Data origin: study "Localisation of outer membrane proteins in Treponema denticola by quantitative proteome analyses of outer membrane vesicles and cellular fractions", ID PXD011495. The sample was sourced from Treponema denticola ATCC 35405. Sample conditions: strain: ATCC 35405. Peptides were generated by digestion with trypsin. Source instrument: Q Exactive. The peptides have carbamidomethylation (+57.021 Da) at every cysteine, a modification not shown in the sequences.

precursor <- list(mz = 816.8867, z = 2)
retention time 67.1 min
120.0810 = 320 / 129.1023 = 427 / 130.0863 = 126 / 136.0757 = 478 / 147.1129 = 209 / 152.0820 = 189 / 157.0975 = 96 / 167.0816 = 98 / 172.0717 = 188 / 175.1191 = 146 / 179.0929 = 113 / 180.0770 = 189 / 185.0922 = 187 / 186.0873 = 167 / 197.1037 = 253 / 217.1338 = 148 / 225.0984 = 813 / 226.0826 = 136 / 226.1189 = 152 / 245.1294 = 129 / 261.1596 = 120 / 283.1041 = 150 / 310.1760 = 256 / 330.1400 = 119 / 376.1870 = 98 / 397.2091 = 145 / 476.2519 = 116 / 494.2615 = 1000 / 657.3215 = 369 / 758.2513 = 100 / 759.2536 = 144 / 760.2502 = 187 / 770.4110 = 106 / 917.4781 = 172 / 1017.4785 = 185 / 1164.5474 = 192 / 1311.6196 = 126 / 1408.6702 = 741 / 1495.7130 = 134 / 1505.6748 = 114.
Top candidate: HSPFFSGYRPQFY (prob. 80%)
Neutral mass: 1631.759 Da
Assigned peaks:
120.0810 = 320 <Imm-F> / 129.1023 = 427 <?> / 130.0863 = 126 <?> / 136.0757 = 478 <Imm-Y> / 147.1129 = 209 <?> / 152.0820 = 189 <?> / 157.0975 = 96 <?> / 167.0816 = 98 <?> / 172.0717 = 188 <?> / 175.1191 = 146 <?> / 179.0929 = 113 <?> / 180.0770 = 189 <?> / 185.0922 = 187 <?> / 186.0873 = 167 <?> / 197.1037 = 253 <a2> / 217.1338 = 148 <?> / 225.0984 = 813 <b2> / 226.0826 = 136 <?> / 226.1189 = 152 <?> / 245.1294 = 129 <?> / 261.1596 = 120 <?> / 283.1041 = 150 <?> / 310.1760 = 256 <?> / 330.1400 = 119 <?> / 376.1870 = 98 <?> / 397.2091 = 145 <?> / 476.2519 = 116 <?> / 494.2615 = 1000 <?> / 657.3215 = 369 <?> / 758.2513 = 100 <?> / 759.2536 = 144 <?> / 760.2502 = 187 <?> / 770.4110 = 106 <?> / 917.4781 = 172 <?> / 1017.4785 = 185 <y8> / 1164.5474 = 192 <y9> / 1311.6196 = 126 <y10> / 1408.6702 = 741 <y11> / 1495.7130 = 134 <y12> / 1505.6748 = 114 <?>.